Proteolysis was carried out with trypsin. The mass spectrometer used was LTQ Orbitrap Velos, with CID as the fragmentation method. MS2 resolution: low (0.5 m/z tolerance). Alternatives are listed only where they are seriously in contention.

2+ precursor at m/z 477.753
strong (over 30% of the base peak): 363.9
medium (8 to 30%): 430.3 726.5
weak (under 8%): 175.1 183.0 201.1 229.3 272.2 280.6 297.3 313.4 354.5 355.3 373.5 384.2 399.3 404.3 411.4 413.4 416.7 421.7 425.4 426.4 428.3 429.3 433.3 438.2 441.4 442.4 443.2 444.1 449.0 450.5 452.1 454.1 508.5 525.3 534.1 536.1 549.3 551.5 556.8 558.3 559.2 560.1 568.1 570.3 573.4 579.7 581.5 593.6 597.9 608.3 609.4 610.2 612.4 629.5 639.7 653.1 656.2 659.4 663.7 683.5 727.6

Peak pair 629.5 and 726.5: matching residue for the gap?
They sit 97.0 apart, and that matches proline (P) (residue mass 97.1).

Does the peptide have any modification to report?
Yes. To be listed: a heavy SILAC label on R9.

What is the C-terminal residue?
That is arginine (R).

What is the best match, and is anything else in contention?
LDPAQSASR(+10.01)
Conf.: 99%

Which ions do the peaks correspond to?
272.2 (y_2) | 430.3 (y_4) | 558.3 (y_5) | 629.5 (y_6) | 726.5 (y_7) | 363.9 (y_7(2+)) | 229.3 (b_2) | 201.1 (a_2) | 559.2 (y_5 isotope) | 727.6 (y_7 isotope)